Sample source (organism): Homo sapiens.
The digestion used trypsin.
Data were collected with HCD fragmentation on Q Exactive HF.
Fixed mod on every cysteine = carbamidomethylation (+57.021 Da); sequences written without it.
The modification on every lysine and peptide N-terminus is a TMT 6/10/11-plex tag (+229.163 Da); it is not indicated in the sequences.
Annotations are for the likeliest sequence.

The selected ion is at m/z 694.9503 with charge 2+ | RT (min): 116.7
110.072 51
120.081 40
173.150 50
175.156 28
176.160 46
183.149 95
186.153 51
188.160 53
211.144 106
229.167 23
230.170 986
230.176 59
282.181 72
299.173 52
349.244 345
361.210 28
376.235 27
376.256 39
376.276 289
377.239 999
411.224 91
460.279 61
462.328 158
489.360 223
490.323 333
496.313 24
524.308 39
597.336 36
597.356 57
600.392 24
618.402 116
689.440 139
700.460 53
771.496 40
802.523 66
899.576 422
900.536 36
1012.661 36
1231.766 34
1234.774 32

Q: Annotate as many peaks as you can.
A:
376.276  y1+ +K
489.360  y2+ +L
618.402  y3+ +E
689.440  y4+ +A
802.523  y5+ +L
899.576  y6+ +P
1012.661  y7+ +I
377.239  b1+ +F
490.323  b2+ +I
700.460  b4+ +PL
771.496  b5+ +A
900.536  b6+ +E
600.392  y3-H2O+
349.244  a1+
462.328  a2+
183.149  int. IP-CO
211.144  int. IP
282.181  int. PLA
411.224  int. PLAE
524.308  int. PLAEL
120.081  imm(F)
230.170  whole tag

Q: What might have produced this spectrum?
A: FIPLAELK [very high]

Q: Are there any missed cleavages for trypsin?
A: No.